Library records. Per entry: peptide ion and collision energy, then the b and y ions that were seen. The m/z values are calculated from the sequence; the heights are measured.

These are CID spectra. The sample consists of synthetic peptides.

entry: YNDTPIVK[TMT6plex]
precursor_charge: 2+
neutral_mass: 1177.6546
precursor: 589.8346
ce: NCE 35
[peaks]
901.556 <9> <y6>
803.393 <11> <b7>
786.529 <12> <y5>
704.325 <9> <b6>
685.481 <100> <y4>
508.303 <4> <y7++>
494.188 <47> <b4>
475.344 <15> <y2>
451.281 <2> <y6++>
393.768 <5> <y5++>
393.140 <9> <b3>
376.276 <38> <y1>
343.244 <6> <y4++>
278.114 <5> <b2>

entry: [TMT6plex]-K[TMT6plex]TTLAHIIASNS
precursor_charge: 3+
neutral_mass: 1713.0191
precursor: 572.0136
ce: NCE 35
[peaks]
973.645 <3> <b5>
804.995 <4> <b11++>
789.523 <1> <b3>
747.974 <23> <b10++>
741.389 <1> <y7>
704.458 <68> <b9++>
668.939 <100> <b8++>
612.397 <89> <b7++>
604.330 <3> <y6>
587.428 <3> <b1>
564.306 <1> <y11++>
555.855 <97> <b6++>
491.246 <5> <y5>
487.326 <19> <b5++>
451.807 <5> <b4++>
378.162 <5> <y4>
371.198 <32> <y7++>
344.742 <1> <b2++>
307.125 <3> <y3>
220.093 <3> <y2>

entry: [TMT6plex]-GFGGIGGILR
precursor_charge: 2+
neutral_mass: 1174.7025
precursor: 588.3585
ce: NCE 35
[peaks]
548.303 <100> <b4>
515.330 <75> <y5>
491.282 <50> <b3>
458.309 <35> <y4>
445.266 <12> <y9++>
434.260 <67> <b2>
401.287 <7> <y3>
343.221 <26> <y7++>
314.711 <1> <y6++>
288.203 <22> <y2>
287.192 <63> <b1>
258.169 <1> <y5++>
175.119 <50> <y1>

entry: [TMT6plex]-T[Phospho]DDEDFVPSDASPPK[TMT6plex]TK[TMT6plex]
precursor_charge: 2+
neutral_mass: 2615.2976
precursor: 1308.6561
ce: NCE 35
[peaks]
1976.074 <11> <y14>
1847.031 <5> <y13>
1732.005 <29> <y12>
1588.625 <5> <b12>
1584.936 <10> <y11>
1501.593 <4> <b11>
1485.868 <98> <y10>
1430.556 <34> <b10>
1388.815 <2> <y9>
1315.529 <2> <b9>
1228.497 <9> <b8>
1186.756 <100> <y7>
1131.444 <68> <b7>
1121.022 <3> <b16++>
1115.719 <19> <y6>
1103.568 <16> <y16++>
1046.054 <6> <y15++>
1032.376 <13> <b6>
1028.687 <91> <y5>
988.541 <4> <y14++>
931.634 <7> <y4>
924.019 <2> <y13++>
885.308 <23> <b5>
866.506 <3> <y12++>
834.581 <3> <y3>
770.281 <5> <b4>
743.438 <7> <y10++>
641.238 <10> <b3>
526.211 <6> <b2>
477.323 <2> <y2>
411.184 <1> <b1>

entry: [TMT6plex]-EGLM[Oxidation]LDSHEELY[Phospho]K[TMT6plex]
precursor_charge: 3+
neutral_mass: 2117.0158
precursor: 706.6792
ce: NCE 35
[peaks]
1257.598 <13> <b9>
1214.566 <2> <y7>
1128.556 <6> <b8>
1127.534 <2> <y6>
991.497 <24> <b7>
990.475 <17> <y5>
904.465 <72> <b6>
880.412 <8> <y12++>
871.881 <17> <b12++>
861.432 <9> <y4>
795.360 <5> <y10++>
789.438 <11> <b5>
750.366 <34> <b11++>
732.389 <74> <y3>
721.842 <4> <y9++>
693.824 <60> <b10++>
676.354 <54> <b4>
665.300 <29> <y8++>
629.303 <58> <b9++>
619.305 <63> <y2>
607.786 <100> <y7++>
564.781 <47> <b8++>
564.270 <19> <y6++>
529.318 <18> <b3>
495.741 <5> <y5++>
431.220 <3> <y4++>
416.234 <8> <b2>
376.276 <63> <y1>
366.698 <9> <y3++>
359.213 <8> <b1>
310.156 <1> <y2++>

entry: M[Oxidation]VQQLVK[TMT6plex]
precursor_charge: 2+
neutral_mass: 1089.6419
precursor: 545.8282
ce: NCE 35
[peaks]
844.545 <14> <y5>
716.487 <41> <y4>
715.381 <41> <b6>
616.312 <46> <b5>
588.428 <24> <y3>
503.228 <15> <b4>
475.344 <73> <y2>
472.311 <3> <y6++>
422.776 <13> <y5++>
376.276 <100> <y1>
375.170 <14> <b3>
358.747 <2> <y4++>
247.111 <8> <b2>

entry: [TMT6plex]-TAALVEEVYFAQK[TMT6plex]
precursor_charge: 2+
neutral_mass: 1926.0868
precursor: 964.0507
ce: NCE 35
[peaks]
1596.883 <14> <y12>
1551.826 <10> <b12>
1525.846 <18> <y11>
1454.809 <26> <y10>
1423.767 <17> <b11>
1352.730 <23> <b10>
1341.725 <57> <y9>
1242.657 <85> <y8>
1205.661 <42> <b9>
1113.614 <47> <y7>
1042.598 <75> <b8>
984.572 <43> <y6>
943.530 <69> <b7>
885.503 <100> <y5>
814.487 <55> <b6>
722.440 <59> <y4>
685.445 <67> <b5>
586.376 <91> <b4>
575.371 <42> <y3>
504.334 <27> <y2>
473.292 <73> <b3>
402.255 <35> <b2>
376.276 <26> <y1>
331.218 <17> <b1>

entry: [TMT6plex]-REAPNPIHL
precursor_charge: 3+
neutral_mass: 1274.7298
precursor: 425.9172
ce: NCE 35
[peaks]
1007.584 <1> <b7>
797.447 <1> <b5>
690.393 <2> <y6>
572.825 <33> <b8++>
515.314 <2> <b2>
504.295 <100> <b7++>
479.298 <2> <y4>
447.753 <26> <b6++>
399.227 <25> <b5++>
382.245 <53> <y3>
345.700 <2> <y6++>
293.679 <1> <b3++>
269.161 <18> <y2>
258.161 <1> <b2++>
132.102 <1> <y1>

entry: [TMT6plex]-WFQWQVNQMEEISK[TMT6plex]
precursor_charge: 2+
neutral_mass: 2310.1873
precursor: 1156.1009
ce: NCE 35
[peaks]
1935.926 <10> <b13>
1895.952 <30> <y13>
1848.894 <23> <b12>
1748.884 <20> <y12>
1735.810 <30> <b11>
1620.825 <50> <y11>
1606.767 <24> <b10>
1477.725 <17> <b9>
1434.746 <52> <y10>
1346.684 <33> <b8>
1306.687 <59> <y9>
1218.626 <33> <b7>
1207.619 <100> <y8>
1104.583 <80> <b6>
1093.576 <31> <y7>
1005.514 <98> <b5>
965.518 <46> <y6>
948.480 <4> <y13++>
877.456 <49> <b4>
874.946 <2> <y12++>
834.477 <37> <y5>
810.916 <5> <y11++>
717.877 <2> <y10++>
705.434 <37> <y4>
691.377 <84> <b3>
604.313 <2> <y8++>
576.392 <36> <y3>
563.318 <34> <b2>
547.292 <1> <y7++>
463.308 <48> <y2>
416.250 <30> <b1>
376.276 <20> <y1>

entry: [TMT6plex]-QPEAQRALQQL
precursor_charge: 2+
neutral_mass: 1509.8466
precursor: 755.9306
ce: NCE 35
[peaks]
1251.701 <4> <b9>
1153.632 <100> <y10>
1123.642 <4> <b8>
1056.580 <2> <y9>
939.521 <3> <b6>
927.537 <19> <y8>
856.500 <2> <y7>
783.420 <4> <b5>
728.441 <9> <y6>
690.383 <47> <b10++>
655.361 <4> <b4>
626.354 <18> <b9++>
584.324 <16> <b3>
577.320 <3> <y10++>
562.325 <5> <b8++>
505.783 <3> <b7++>
470.264 <6> <b6++>
358.229 <48> <b1>
260.160 <1> <y2>

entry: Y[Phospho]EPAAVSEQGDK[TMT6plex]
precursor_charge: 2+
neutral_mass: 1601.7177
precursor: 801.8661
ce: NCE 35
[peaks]
1359.695 <2> <y11>
1230.653 <3> <y10>
1227.457 <9> <b11>
1133.600 <3> <y9>
1112.430 <5> <b10>
1062.563 <30> <y8>
1055.408 <8> <b9>
991.526 <28> <y7>
927.350 <9> <b8>
892.457 <100> <y6>
711.275 <69> <b6>
680.351 <4> <y11++>
676.383 <23> <y4>
615.830 <97> <y10++>
612.207 <25> <b5>
567.304 <2> <y9++>
548.324 <21> <y3>
541.169 <18> <b4>
531.785 <14> <y8++>
496.267 <1> <y7++>
491.303 <7> <y2>
470.132 <7> <b3>
376.276 <23> <y1>
373.080 <6> <b2>

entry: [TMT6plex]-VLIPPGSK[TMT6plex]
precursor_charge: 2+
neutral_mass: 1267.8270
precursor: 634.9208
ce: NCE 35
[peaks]
940.603 <8> <y7>
827.519 <9> <y6>
714.435 <100> <y5>
617.382 <6> <y4>
555.407 <81> <b3>
520.329 <4> <y3>
442.323 <29> <b2>
414.263 <1> <y6++>
376.276 <2> <y1>
357.721 <2> <y5++>
329.239 <9> <b1>

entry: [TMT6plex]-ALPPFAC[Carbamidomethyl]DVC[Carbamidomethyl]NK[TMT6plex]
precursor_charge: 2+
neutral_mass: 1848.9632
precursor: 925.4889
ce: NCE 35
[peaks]
1549.770 <5> <y11>
1474.702 <2> <b11>
1436.686 <84> <y10>
1360.659 <1> <b10>
1339.634 <13> <y9>
1242.581 <5> <y8>
1200.628 <3> <b9>
1101.560 <15> <b8>
1095.512 <8> <y7>
1024.475 <10> <y6>
986.533 <2> <b7>
864.445 <6> <y5>
826.502 <5> <b6>
775.389 <6> <y11++>
755.465 <4> <b5>
749.418 <25> <y4>
718.847 <100> <y10++>
670.320 <4> <y9++>
650.349 <9> <y3>
511.344 <2> <b3>
490.319 <4> <y2>
414.291 <34> <b2>
376.276 <3> <y1>
301.207 <20> <b1>